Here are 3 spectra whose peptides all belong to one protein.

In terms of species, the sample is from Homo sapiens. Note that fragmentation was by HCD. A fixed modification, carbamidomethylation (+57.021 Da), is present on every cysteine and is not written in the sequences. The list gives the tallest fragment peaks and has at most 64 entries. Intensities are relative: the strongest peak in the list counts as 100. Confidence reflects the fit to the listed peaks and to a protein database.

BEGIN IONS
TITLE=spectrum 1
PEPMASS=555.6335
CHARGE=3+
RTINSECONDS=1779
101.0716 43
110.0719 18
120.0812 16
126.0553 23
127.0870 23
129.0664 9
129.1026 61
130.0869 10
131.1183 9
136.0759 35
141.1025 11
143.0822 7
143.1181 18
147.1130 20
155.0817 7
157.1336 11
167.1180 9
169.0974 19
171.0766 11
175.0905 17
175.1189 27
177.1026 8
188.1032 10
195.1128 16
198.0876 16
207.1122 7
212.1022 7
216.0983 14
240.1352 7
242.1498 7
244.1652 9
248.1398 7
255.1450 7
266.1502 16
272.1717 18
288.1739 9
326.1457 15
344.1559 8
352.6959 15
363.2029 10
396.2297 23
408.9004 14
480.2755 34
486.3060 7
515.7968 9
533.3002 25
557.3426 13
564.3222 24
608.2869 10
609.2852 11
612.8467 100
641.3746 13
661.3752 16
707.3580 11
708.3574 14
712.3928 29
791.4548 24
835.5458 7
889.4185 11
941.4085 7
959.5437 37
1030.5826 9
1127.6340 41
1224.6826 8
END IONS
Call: NTQPPPAPAPHATLPR - 99%
Labelled peaks:
ion	m/z
imm Q	101.0716
imm H	110.0719
internal PA-CO	141.1025
internal PP-CO	167.1180
internal PA	169.0974
y1	175.1189
a2	188.1032
internal PP	195.1128
b2-H2O	198.0876
b2	216.0983
internal APA	240.1352
y2-NH3	255.1450
internal PPA	266.1502
y2	272.1717
b3-H2O	326.1457
b3	344.1559
internal PPPA	363.2029
y7(2+)	396.2297
y9(2+)	480.2755
y4	486.3060
y10(2+)	515.7968
y5	557.3426
y11(2+)	564.3222
y12(2+)	612.8467
y13(2+)	661.3752
y7	791.4548
y9	959.5437
y10	1030.5826
y11	1127.6340
y12	1224.6826

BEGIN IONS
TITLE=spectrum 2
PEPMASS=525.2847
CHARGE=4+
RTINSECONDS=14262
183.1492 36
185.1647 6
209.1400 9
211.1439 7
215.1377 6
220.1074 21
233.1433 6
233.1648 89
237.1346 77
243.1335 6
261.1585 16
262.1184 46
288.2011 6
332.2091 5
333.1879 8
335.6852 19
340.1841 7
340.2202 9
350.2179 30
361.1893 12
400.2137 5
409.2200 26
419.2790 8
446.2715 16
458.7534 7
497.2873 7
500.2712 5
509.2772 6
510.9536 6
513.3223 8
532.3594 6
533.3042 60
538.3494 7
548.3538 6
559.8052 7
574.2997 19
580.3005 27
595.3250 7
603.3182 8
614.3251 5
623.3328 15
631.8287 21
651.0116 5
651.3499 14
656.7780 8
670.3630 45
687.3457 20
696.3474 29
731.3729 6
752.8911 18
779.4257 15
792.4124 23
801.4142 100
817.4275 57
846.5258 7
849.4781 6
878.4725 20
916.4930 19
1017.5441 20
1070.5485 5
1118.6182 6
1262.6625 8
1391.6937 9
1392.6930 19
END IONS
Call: FLVHPIEGSTTVFHSLASR - 99%
Labelled peaks:
ion	m/z
internal PI-CO	183.1492
internal VH-CO	209.1400
internal PI	211.1439
internal IE-CO	215.1377
a2	233.1648
internal VH	237.1346
internal IE	243.1335
b2	261.1585
y3	333.1879
y6(2+)	335.6852
internal PIE	340.1841
internal LVH	350.2179
y7-H2O(2+)	400.2137
y7(2+)	409.2200
y4	446.2715
y8(2+)	458.7534
b4	497.2873
y9-H2O(2+)	500.2712
y9(2+)	509.2772
y5	533.3042
y10(2+)	559.8052
y16(3+)	580.3005
y11(2+)	603.3182
y12(2+)	631.8287
y18(3+)	651.0116
y6	670.3630
y13-H2O(2+)	687.3457
y13(2+)	696.3474
y14(2+)	752.8911
y15-H2O(2+)	792.4124
y15(2+)	801.4142
y7	817.4275
y8	916.4930
y9	1017.5441
y12	1262.6625
y13	1391.6937

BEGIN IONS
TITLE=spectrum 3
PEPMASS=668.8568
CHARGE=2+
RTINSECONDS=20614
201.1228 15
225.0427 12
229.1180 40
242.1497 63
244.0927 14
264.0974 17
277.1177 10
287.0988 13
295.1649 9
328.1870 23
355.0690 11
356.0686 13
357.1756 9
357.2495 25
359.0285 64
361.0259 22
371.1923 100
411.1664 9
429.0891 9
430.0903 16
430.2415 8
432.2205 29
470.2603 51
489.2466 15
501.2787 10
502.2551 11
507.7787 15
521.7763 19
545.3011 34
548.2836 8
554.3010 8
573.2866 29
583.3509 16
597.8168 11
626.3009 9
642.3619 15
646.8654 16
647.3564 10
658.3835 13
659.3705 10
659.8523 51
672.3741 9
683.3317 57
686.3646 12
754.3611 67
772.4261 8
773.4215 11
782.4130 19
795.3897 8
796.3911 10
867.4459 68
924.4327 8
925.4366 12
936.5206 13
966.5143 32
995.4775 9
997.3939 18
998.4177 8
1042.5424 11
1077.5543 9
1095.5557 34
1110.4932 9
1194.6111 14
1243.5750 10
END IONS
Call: (+43.01)-VVEVLAGHGHLY - 99%
Labelled peaks:
ion	m/z
internal VE-CO	201.1228
internal VE	229.1180
b2	242.1497
y2	295.1649
internal VEV	328.1870
b3	371.1923
y3	432.2205
b4	470.2603
y4	489.2466
b10(2+)	521.7763
y10(2+)	548.2836
y11(2+)	597.8168
y5	626.3009
precursor-H2O(2+)	659.8523
y6	683.3317
y7	754.3611
y8	867.4459
y9	966.5143
b10	1042.5424
y10-H2O	1077.5543
y10	1095.5557

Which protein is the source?
Fatty acid synthase (FASN, P49327).